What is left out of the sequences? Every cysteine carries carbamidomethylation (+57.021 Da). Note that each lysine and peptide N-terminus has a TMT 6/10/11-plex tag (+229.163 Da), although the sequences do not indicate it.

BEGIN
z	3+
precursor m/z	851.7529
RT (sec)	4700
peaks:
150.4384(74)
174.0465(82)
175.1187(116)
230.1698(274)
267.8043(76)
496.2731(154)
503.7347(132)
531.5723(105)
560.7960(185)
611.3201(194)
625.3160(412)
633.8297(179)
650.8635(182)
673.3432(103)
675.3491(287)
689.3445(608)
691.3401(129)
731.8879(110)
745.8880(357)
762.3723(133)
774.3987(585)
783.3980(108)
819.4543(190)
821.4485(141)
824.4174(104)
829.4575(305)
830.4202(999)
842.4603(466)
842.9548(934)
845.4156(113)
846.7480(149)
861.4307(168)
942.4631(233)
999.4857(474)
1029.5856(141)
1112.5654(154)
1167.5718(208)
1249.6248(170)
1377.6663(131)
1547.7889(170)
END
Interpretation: AYREELEEQLGPM[Oxidation]ASETQAR (0.90)
Mods: oxidation on M13; Elemental formula: C104[13C]4H174N29[15N]O39S; Calculated monoisotopic mass: 2552.2380 Da; Precursor error: -0.4 ppm; Share of listed intensity explained: 57%; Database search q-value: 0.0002; Stretches of unproven order: A1-L6, P12-M13, S15-A19
Fragment matches: 175.1187 = y1; 230.1698 = intact tag; 496.2731 = b6++; 503.7347 = y9++; 560.7960 = b7++; 625.3160 = b8++; 689.3445 = b9++; 691.3401 = y6; 745.8880 = b10++; 762.3723 = y7; 774.3987 = b11++; 830.4202 = precursor-CH4SO+++; 845.4156 = y8-CH4SO; 861.4307 = b5-NH3; 942.4631 = y9-CH4SO; 999.4857 = y10-CH4SO; 1112.5654 = y11-CH4SO; 1249.6248 = b8; 1547.7889 = b11

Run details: Organism of origin: Felis catus. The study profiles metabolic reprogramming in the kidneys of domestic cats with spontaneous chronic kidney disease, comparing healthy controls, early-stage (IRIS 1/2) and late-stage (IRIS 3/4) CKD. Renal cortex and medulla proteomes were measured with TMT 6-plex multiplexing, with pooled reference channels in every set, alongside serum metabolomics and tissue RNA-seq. Conditions of this sample: material: kidney medulla. The protease here was trypsin. Instrument for these spectra: Orbitrap Fusion Lumos.